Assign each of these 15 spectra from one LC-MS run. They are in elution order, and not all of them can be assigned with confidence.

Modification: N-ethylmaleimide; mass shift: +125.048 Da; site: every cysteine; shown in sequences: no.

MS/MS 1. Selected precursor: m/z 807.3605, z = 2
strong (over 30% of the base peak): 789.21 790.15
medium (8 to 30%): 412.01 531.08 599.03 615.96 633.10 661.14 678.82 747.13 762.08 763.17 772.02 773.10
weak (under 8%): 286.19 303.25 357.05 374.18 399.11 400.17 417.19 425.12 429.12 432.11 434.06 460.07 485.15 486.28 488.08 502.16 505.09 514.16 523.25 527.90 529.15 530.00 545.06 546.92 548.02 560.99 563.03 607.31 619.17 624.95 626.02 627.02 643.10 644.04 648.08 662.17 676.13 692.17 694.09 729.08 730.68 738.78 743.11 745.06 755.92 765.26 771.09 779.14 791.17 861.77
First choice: no confident match

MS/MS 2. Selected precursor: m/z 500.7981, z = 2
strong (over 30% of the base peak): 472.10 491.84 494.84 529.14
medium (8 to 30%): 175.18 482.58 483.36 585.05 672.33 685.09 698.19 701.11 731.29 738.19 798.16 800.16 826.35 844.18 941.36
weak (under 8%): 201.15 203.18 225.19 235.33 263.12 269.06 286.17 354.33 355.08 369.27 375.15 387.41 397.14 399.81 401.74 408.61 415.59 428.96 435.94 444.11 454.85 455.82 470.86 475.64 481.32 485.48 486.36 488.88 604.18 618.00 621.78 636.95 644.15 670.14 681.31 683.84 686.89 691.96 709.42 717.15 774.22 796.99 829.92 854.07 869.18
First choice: RISDLIQR
Confidence in the match: 95%
Monoisotopic mass: 999.5825 Da
Bond coverage: 7 of 7
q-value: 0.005
Fragment matches: 175.18 y1 | 472.10 b4 | 491.84 parent-18(2+) | 529.14 y4 | 585.05 b5 | 644.15 y5 | 681.31 b6-17 | 698.19 b6 | 731.29 y6 | 826.35 b7 | 844.18 y7

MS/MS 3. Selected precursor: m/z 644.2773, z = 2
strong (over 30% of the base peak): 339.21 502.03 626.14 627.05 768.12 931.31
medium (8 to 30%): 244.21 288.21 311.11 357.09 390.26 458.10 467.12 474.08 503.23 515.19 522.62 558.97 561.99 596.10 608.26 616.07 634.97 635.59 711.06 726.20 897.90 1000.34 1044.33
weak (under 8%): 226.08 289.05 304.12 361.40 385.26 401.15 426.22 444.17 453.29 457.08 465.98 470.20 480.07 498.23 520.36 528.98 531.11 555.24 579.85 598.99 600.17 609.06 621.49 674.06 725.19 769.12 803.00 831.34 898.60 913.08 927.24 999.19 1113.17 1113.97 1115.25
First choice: ENIYGDEYER
Confidence in the match: 99%
Monoisotopic mass: 1286.5415 Da
Bond coverage: 9 of 9
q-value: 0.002
Fragment matches: 226.08 b2-18 | 244.21 b2 | 304.12 y2 | 339.21 b3-18 | 357.09 b3 | 467.12 y3 | 502.03 b4-18 | 522.62 y8(2+) | 579.85 y9(2+) | 596.10 y4 | 634.97 parent-18(2+) | 674.06 b6-18 | 711.06 y5 | 768.12 y6 | 769.12 y6 M+1 | 931.31 y7 | 1044.33 y8 | 1113.17 b9

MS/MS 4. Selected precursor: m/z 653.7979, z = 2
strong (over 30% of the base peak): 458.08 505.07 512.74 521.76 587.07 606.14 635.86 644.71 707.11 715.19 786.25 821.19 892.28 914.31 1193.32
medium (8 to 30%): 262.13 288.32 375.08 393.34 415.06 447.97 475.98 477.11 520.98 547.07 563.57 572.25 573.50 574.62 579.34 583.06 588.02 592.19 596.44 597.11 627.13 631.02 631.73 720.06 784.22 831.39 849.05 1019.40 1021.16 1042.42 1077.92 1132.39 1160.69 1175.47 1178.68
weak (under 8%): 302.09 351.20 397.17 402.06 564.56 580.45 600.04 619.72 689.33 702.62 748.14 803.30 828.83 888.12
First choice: no reliable match

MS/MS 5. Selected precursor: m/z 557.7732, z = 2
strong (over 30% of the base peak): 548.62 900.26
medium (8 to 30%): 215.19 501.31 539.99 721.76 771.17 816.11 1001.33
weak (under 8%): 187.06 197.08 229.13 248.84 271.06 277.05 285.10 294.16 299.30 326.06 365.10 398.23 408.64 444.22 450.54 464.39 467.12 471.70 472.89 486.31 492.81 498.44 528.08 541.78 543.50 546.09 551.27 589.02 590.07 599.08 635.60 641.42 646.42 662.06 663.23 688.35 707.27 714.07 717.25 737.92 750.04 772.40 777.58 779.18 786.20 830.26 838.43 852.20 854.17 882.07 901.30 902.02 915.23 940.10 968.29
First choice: ITEGDAYAFK
Confidence in the match: 99%
Monoisotopic mass: 1113.5342 Da
Bond coverage: 9 of 9
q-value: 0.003
Fragment matches: 187.06 a2 | 197.08 b2-18 | 215.19 b2 | 277.05 y2-17 | 294.16 y2 | 326.06 b3-18 | 365.10 y3 | 450.54 y8(2+) | 501.31 y9(2+) | 528.08 y4 | 548.62 parent-18(2+) | 599.08 y5 | 714.07 y6 | 750.04 b7 | 771.17 y7 | 900.26 y8 | 901.30 y8 M+1 | 968.29 b9 | 1001.33 y9

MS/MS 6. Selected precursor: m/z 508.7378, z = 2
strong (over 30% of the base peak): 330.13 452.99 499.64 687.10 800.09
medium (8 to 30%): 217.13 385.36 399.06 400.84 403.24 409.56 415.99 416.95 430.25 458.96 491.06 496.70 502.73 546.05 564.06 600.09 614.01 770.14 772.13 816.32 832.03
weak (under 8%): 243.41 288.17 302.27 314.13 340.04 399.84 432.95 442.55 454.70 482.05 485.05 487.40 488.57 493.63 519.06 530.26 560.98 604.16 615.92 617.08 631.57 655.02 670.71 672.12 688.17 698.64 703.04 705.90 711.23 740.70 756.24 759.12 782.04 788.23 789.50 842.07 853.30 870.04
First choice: TDISFYDR
Confidence in the match: 75%
Fragment matches: 330.13 b3 | 399.06 b4-18 | 416.95 b4 | 452.99 y3 | 499.64 parent-18(2+) | 546.05 b5-18 | 564.06 b5 | 600.09 y4 | 687.10 y5 | 688.17 y5 M+1 | 800.09 y6 | 842.07 b7

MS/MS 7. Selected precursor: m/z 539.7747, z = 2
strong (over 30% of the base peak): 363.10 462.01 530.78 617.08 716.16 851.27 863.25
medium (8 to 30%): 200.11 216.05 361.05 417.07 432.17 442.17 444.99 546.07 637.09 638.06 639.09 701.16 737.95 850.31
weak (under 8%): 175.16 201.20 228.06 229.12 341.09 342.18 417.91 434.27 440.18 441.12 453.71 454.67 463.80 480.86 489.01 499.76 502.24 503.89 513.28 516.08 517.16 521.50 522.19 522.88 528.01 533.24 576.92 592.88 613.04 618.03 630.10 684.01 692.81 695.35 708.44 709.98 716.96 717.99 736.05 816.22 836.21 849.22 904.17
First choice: FGASAVQGWR
Confidence in the match: 45%
Fragment matches: 361.05 y2 | 363.10 b4 | 530.78 parent-18(2+) | 533.24 b6 | 546.07 y4 | 701.16 b8-17 | 716.16 y6 | 716.96 y6 M+1 | 904.17 b9

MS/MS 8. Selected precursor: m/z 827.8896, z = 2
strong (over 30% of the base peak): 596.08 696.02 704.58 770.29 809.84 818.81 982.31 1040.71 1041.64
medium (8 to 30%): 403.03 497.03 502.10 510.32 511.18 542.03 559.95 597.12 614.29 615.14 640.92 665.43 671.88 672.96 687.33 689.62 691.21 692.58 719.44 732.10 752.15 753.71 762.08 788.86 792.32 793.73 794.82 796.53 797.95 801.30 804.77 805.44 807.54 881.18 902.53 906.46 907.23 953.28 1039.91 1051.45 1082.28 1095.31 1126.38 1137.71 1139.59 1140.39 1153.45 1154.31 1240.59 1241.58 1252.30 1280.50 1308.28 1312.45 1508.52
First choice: MDQGQITEHIVCR
Confidence in the match: 98%
Monoisotopic mass: 1653.7603 Da
Bond coverage: 9 of 12
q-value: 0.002
Fragment matches: 403.03 y2 | 502.10 y3 | 542.03 b5-18 | 559.95 b5 | 615.14 y4 | 672.96 b6 | 704.58 y11(2+) | 752.15 y5 | 818.81 parent-18(2+) | 881.18 y6 | 982.31 y7 | 1095.31 y8 | 1153.45 b10 | 1154.31 b10 M+1 | 1252.30 b11 | 1280.50 y10

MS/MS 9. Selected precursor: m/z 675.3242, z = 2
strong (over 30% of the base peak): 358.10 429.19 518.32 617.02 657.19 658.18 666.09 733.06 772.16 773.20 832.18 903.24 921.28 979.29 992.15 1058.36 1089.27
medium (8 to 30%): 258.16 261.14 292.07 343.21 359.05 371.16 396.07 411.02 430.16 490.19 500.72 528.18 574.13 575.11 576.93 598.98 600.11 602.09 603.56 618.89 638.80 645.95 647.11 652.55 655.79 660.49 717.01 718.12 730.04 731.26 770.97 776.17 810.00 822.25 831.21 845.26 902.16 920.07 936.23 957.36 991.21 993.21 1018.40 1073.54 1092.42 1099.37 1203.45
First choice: AGEIFVGCATEK
Confidence in the match: 85%
Monoisotopic mass: 1348.6333 Da
Bond coverage: 6 of 11
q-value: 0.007
Fragment matches: 371.16 b4 | 490.19 a5 or y8(2+) | 518.32 b5 | 617.02 b6 | 666.09 parent-18(2+) | 733.06 y6 | 832.18 y7 | 902.16 b8 | 979.29 y8 | 1092.42 y9 | 1203.45 b11

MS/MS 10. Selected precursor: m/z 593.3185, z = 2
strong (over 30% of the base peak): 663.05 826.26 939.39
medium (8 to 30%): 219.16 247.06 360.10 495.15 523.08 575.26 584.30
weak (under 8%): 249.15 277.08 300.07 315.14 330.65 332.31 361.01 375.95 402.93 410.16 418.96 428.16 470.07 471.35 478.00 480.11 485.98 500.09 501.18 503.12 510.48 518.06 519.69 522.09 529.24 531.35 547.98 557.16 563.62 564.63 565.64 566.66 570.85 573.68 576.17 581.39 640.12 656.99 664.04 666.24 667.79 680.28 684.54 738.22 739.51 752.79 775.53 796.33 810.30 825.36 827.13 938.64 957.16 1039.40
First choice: FVIYPGNTFK
Confidence in the match: 90%
Monoisotopic mass: 1184.6230 Da
Bond coverage: 5 of 9
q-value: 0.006
Fragment matches: 219.16 a2 | 247.06 b2 | 277.08 y2-17 | 360.10 b3 | 361.01 b3 M+1 | 495.15 a4 | 519.69 y9(2+) | 523.08 b4 | 584.30 parent-18(2+) | 663.05 y6 | 664.04 y6 M+1 | 826.26 y7 | 827.13 y7 M+1 | 939.39 y8 | 1039.40 b9

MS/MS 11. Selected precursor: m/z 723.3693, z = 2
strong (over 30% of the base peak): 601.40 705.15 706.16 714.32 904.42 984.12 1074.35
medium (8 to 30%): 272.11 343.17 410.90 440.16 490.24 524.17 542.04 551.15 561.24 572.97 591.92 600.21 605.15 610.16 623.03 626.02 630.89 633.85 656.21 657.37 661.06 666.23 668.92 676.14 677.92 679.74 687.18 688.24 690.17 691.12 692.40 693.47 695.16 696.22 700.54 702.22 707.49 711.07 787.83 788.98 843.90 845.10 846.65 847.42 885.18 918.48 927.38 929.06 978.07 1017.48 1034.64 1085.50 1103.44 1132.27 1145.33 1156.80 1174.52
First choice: AGTAAGIDIDAFAPR
Confidence in the match: 98%
Monoisotopic mass: 1444.7310 Da
Bond coverage: 8 of 14
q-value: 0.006
Fragment matches: 272.11 y2 | 343.17 y3 | 490.24 y4 | 524.17 b7-18 | 561.24 y5 | 676.14 y6 | 714.32 parent-18(2+) | 904.42 y8 | 1017.48 y9 | 1074.35 y10 | 1085.50 b12-18 | 1103.44 b12 | 1174.52 b13

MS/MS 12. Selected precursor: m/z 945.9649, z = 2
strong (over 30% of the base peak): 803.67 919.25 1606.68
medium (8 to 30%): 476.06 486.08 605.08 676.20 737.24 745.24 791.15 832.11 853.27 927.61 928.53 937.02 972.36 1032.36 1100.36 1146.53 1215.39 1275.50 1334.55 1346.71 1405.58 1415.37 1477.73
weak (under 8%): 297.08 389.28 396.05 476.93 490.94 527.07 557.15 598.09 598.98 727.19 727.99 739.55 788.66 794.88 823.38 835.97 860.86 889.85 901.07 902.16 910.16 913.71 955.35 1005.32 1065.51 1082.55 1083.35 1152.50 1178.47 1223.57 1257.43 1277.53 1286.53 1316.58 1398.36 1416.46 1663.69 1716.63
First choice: NAVPTGQAFGDEFAPLEK
Confidence in the match: 95%
Monoisotopic mass: 1889.9159 Da
Bond coverage: 9 of 17
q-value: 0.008
Fragment matches: 389.28 y3 | 486.08 y4 | 557.15 y5 | 676.20 y12(2+) | 739.55 b8 | 803.67 y15(2+) | 853.27 y16(2+) | 937.02 parent-18(2+) | 1005.32 y9 | 1152.50 y10 | 1223.57 y11 | 1316.58 b13-18 | 1334.55 b13 | 1405.58 b14 | 1606.68 y15

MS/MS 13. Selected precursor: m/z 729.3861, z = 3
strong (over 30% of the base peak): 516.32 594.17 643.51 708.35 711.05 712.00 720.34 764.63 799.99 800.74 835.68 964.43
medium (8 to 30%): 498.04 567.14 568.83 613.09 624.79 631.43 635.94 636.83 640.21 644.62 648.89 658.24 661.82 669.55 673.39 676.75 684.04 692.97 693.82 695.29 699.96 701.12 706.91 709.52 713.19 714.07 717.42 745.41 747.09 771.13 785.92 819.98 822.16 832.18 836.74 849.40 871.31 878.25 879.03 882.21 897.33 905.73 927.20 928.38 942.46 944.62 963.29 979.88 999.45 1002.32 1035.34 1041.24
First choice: EEGEAAALEVGVPGIHPELIR
Confidence in the match: 85%
Monoisotopic mass: 2185.1379 Da
Bond coverage: 6 of 20
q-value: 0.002
Fragment matches: 516.32 b5 or y9(2+) | 594.17 y11(2+) | 640.21 b7-18 | 658.24 b7 | 708.35 y13(2+) | 764.63 y6 | 800.74 y15(2+) | 964.43 y19(2+) | 999.45 b10

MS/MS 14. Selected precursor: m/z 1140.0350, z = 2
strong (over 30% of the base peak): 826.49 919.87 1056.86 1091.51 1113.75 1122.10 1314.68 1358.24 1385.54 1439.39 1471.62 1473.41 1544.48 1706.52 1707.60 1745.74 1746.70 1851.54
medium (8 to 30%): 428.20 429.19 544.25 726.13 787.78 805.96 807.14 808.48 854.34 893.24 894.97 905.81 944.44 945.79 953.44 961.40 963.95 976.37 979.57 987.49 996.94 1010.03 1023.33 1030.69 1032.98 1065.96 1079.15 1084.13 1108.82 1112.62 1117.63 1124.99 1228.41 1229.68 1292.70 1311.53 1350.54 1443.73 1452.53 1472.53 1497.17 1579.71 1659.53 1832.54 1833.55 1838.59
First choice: unassigned

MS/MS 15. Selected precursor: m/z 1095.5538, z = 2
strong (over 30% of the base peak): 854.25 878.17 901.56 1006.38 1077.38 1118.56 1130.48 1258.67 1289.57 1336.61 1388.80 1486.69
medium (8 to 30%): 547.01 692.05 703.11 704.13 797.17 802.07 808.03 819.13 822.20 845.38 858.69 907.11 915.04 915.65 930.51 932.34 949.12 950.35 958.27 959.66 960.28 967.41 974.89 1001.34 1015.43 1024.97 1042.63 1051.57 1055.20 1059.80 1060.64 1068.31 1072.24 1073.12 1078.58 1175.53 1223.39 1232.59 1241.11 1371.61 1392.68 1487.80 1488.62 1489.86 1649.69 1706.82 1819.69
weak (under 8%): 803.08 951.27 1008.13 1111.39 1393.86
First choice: LQELGYDIQYIGSYTGIEK
Confidence in the match: 99%
Monoisotopic mass: 2189.0892 Da
Bond coverage: 11 of 18
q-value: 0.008
Fragment matches: 797.17 y7 | 854.25 y8 | 901.56 y16-18(2+) | 932.34 b8 | 950.35 y9-17 | 951.27 y9-17 M+1 | 967.41 y9 | 974.89 y17(2+) | 1130.48 y10 | 1223.39 b10 | 1258.67 y11 | 1336.61 b11 | 1371.61 y12 | 1486.69 y13 | 1487.80 y13 M+1 | 1649.69 y14 | 1706.82 y15 | 1819.69 y16

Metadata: For digestion, trypsin was used. Fragmentation by CID; spectra measured on Orbitrap Fusion Lumos. Expect fragment mass errors of up to 0.5 m/z.